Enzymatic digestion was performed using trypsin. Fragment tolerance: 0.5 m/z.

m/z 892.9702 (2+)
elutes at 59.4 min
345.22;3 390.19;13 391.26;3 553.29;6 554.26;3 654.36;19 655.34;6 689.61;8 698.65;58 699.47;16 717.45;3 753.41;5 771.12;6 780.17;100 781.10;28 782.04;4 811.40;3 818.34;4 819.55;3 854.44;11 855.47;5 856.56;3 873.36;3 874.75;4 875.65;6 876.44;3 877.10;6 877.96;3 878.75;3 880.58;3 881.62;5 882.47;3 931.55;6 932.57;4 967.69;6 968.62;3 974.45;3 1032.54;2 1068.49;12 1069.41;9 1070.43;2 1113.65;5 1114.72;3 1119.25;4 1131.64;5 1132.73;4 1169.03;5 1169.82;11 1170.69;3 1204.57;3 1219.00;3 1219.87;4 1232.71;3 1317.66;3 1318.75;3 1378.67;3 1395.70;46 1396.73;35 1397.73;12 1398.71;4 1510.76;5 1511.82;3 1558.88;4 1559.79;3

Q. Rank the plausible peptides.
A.
1. LIYPETTLTVTYDQK 99%

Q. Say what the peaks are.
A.
y3 or b3	390.19
y4	553.29
y4 M+1	554.26
y5	654.36
y5 M+1	655.34
y12++	698.65
b6	717.45
y6	753.41
y13++	780.17
b7	818.34
y7	854.44
y7 M+1	855.47
b8	931.55
b8 M+1	932.57
b9	1032.54
y9	1068.49
y9 M+1	1069.41
b10-H2O	1113.65
b10-H2O M+1	1114.72
b10	1131.64
b10 M+1	1132.73
b11	1232.71
y12-NH3	1378.67
y12	1395.70
y12 M+1	1396.73
b13	1510.76
b13 M+1	1511.82
y13	1558.88
y13 M+1	1559.79

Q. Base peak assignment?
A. The peak at m/z 780.17 is assigned to y13++, which represents the last 13 residues (YPETTLTVTYDQK), charge 2+.

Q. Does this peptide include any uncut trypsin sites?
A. Zero.

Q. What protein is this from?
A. Sip (sip, B5G543, Streptococcus agalactiae), residues 86 to 100 (other genes whose proteins hold it: 3).

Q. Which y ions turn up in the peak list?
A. y4, y5, y6, y7, y9, y12 and y13.